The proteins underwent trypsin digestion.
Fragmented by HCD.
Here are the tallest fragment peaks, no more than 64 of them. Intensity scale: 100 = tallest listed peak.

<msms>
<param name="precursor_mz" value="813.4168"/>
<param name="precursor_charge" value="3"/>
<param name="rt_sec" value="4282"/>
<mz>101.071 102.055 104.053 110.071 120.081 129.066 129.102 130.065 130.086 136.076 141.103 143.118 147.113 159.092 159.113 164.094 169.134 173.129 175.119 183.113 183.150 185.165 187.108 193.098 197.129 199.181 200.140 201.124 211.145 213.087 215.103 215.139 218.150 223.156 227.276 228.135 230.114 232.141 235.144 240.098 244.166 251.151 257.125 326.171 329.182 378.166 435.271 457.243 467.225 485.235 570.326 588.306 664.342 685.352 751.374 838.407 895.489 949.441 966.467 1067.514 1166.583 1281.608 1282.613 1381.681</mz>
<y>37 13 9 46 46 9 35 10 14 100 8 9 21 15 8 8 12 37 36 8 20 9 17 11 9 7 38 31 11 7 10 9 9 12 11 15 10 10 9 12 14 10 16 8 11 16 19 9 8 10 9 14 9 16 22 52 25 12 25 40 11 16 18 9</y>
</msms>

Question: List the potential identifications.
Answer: TVQQLDPIYVDVTQSSNDFLR (99%)

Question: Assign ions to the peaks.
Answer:
  101.071 imm. Q
  120.081 imm. F
  136.076 imm. Y
  173.129 a2
  175.119 y1
  183.113 b2-H2O
  183.150 internal PI-CO
  187.108 internal VD-CO
  200.140 internal VQ-CO
  201.124 b2
  211.145 internal PI
  213.087 internal DP
  215.103 internal VD
  228.135 internal VQ
  230.114 internal TQ
  257.125 internal QQ
  326.171 internal LDP
  329.182 b3
  378.166 internal YVD
  435.271 y3
  457.243 b4
  485.235 internal QQLD
  570.326 b5
  588.306 internal PIYVD
  664.342 y5
  685.352 b6
  751.374 y6
  838.407 y7
  895.489 b8
  949.441 y8-NH3
  966.467 y8
  1067.514 y9
  1166.583 y10
  1281.608 y11
  1282.613 y11 isotope